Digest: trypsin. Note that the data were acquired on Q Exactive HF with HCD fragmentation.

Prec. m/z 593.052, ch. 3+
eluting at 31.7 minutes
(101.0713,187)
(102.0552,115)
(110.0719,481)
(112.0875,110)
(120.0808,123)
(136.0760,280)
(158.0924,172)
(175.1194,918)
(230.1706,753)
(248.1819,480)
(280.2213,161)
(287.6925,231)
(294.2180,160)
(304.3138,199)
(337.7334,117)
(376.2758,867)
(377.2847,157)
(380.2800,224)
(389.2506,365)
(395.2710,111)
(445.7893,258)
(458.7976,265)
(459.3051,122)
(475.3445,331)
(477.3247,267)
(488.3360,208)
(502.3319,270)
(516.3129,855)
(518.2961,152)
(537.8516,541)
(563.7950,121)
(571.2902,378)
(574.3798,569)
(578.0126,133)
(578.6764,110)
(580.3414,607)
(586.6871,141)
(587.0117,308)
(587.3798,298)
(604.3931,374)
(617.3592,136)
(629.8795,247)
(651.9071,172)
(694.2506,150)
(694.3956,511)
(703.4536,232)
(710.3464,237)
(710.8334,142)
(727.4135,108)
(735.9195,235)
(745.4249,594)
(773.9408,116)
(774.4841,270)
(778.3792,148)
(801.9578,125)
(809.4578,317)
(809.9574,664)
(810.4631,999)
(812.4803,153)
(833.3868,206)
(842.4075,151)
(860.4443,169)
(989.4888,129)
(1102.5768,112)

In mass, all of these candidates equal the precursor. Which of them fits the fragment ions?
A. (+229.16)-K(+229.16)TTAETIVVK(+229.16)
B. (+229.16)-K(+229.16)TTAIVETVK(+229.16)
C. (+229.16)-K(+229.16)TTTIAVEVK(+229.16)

C, peptide (+229.16)-K(+229.16)TTTIAVEVK(+229.16). The b and y ion matches total 6 for A, 6 for B and 12 for C.

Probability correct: 99%
Peak labels: y(1)+ at 376.28, y(2)+ at 475.34, y(3)+ at 604.39, y(4)+ at 703.45, y(5)+ at 774.48, b(1)++ at 294.22, b(3)++ at 395.27, b(4)++ at 445.79, b(5)++ at 502.33, b(6)++ at 537.85, b(7)++ at 587.38, b(8)++ at 651.91, Imm-E at 102.06, intact tag at 230.17